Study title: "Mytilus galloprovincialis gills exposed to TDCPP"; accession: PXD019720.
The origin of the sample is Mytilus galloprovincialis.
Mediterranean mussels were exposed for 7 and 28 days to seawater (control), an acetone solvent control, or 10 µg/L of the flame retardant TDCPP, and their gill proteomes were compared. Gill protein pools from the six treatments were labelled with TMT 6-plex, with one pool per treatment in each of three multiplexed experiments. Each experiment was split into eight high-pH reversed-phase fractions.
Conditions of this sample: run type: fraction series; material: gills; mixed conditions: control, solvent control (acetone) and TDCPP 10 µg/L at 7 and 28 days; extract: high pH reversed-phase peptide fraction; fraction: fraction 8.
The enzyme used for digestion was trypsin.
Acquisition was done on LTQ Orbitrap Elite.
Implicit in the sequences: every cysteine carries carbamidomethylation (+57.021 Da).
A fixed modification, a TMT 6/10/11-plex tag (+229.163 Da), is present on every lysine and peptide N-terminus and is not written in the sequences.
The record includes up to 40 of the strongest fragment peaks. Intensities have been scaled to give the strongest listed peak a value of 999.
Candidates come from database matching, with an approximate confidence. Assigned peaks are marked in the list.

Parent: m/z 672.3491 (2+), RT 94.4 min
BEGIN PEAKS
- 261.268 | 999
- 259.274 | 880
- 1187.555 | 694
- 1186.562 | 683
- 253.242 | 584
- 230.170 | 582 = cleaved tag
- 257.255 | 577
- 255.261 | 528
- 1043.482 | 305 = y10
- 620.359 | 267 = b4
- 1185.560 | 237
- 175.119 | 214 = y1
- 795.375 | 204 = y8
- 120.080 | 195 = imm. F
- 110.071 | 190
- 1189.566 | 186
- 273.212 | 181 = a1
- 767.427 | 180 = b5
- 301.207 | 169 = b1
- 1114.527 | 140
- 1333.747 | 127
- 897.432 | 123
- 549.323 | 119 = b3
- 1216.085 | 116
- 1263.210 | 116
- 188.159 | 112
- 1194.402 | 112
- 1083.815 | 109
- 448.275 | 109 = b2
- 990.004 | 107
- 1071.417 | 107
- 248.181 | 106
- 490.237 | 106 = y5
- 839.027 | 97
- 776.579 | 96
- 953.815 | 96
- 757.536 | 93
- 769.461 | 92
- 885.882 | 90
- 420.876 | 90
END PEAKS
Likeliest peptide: AFTAFSGSGNR
Match probability: 99%
Calculated monoisotopic mass: 1342.6833 Da | Precursor mass error: +0.3 ppm | Matched intensity: 26% | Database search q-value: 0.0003 | Protein match: Ubiquitin fusion degradation protein 1 (MGAL_10B074245, A0A8B6GXN4) | Organism: Mytilus galloprovincialis | Neutral mass: 1342.684 Da